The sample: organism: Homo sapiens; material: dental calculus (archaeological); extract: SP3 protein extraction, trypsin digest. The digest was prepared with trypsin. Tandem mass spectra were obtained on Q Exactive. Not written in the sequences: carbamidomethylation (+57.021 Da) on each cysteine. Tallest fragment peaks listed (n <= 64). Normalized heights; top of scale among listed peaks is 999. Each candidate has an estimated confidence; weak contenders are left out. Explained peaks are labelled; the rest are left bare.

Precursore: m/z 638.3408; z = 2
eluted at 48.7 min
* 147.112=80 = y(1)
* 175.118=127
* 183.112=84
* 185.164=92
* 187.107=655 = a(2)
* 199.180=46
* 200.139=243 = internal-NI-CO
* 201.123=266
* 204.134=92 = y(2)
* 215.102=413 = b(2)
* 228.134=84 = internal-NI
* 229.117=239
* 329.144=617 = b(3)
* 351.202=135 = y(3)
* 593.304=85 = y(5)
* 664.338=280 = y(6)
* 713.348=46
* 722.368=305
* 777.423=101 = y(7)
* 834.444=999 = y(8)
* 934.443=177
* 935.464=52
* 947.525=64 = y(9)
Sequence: DVNIGLANQFGK - almost certain, 99%
PTMs: none
Chemical formula: C56H90N16O18
Monoisotopic mass: 1274.6619 Da
Precursor mass error: +4.0 ppm
Cleavages seen: 9 of 11
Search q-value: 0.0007
Measured neutral mass: 1274.667 Da
Order not shown by the fragments: D1-V2, N8-Q9